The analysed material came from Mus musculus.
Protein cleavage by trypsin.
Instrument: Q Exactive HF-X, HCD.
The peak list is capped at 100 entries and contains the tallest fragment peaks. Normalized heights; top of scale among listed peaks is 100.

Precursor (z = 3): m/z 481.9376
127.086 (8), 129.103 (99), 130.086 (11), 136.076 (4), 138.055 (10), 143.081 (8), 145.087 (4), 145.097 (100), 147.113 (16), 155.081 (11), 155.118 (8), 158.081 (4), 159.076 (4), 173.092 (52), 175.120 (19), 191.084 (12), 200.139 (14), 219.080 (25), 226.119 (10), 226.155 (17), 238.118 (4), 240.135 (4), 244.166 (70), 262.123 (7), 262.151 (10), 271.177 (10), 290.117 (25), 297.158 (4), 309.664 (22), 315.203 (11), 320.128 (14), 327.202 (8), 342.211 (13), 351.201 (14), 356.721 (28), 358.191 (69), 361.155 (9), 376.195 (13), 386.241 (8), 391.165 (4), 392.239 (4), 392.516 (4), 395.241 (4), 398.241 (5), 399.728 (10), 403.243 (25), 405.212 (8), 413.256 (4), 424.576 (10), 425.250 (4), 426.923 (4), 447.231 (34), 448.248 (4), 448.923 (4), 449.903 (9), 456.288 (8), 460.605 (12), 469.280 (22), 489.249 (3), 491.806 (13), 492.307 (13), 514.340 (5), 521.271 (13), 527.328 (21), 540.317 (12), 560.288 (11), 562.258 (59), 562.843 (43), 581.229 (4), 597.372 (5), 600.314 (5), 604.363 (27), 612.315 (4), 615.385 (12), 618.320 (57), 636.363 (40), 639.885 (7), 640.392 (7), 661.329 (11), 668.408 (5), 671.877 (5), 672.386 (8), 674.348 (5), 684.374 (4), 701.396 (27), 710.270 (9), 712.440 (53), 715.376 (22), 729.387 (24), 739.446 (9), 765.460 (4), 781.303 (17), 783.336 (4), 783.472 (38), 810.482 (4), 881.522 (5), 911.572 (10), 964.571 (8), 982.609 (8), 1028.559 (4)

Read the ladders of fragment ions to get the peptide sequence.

The neutral mass of the precursor (m/z 481.9376, 3+) is 1442.791 Da.

y fragments, read from the C-terminus, starting with one water and one proton (19.018):
y1 147.113: +128.095 = K
y2 244.166: +97.053 = P
y3 315.203: +71.037 = A
y4 386.241: +71.038 = A
y5 514.340: +128.099 = K
y6 615.385: +101.045 = T
y7 712.440: +97.055 = P
y8 783.472: +71.032 = A
y9 911.572: +128.100 = K
y10 982.609: +71.037 = A
Beyond the last y ion, up to the whole peptide (MH+): 461.19 = an unassigned stretch

Beginning at a proton (1.007), read the b ions from the N-terminus:
b2 173.092: +172.085 = maybe A + T; order not shown
b3 320.128: +147.036 = M(+15.99)
b4 391.165: +71.037 = A
b(n) 661.329: +270.164 = maybe N + R; order not shown

Joining the ladders at b 391.165 and y 982.609: 71.03 = A

The steps fix [172.085 Da]M(+15.99)AAAKAPTKAAPK, where a mass stands for residues that they leave open.

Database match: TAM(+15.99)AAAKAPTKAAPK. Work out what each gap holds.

172.085 Da is TA, whose residues add up to 172.085.
Whole peptide: calculated 1442.792 Da, measured 1442.791.

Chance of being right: 99%
Peaks accounted for: y1-18 = 129.10, y1-17 = 130.09, a2 = 145.10, y1 = 147.11, b2-18 = 155.08, b2 = 173.09, y2-18 = 226.16, AAP internal = 240.14, y2 = 244.17, AAK internal = 271.18, AM(+15.99)A internal = 290.12, y3 = 315.20, b3 = 320.13, PTK internal = 327.20, AAAK internal = 342.21, y7^2+ = 356.72, AM(+15.99)AA internal = 361.16, y4 = 386.24, b4 = 391.17, y8^2+ = 392.24, KAPT internal = 398.24, y13^3+ = 424.58, y9^2+ = 456.29, precursor-64^3+ = 460.61, PTKAA internal = 469.28, y10^2+ = 491.81, y10^2+ isotope = 492.31, y5 = 514.34, b11-17^2+ = 521.27, y11^2+ = 527.33, y12^2+ = 562.84, y6-18 = 597.37, y13-64^2+ = 604.36, y6 = 615.39, y13^2+ = 636.36, y14-64^2+ = 639.89, y14-64^2+ isotope = 640.39, b7 = 661.33, y14^2+ = 671.88, y7 = 712.44, y8-18 = 765.46, y8 = 783.47, y9 = 911.57, y10 = 982.61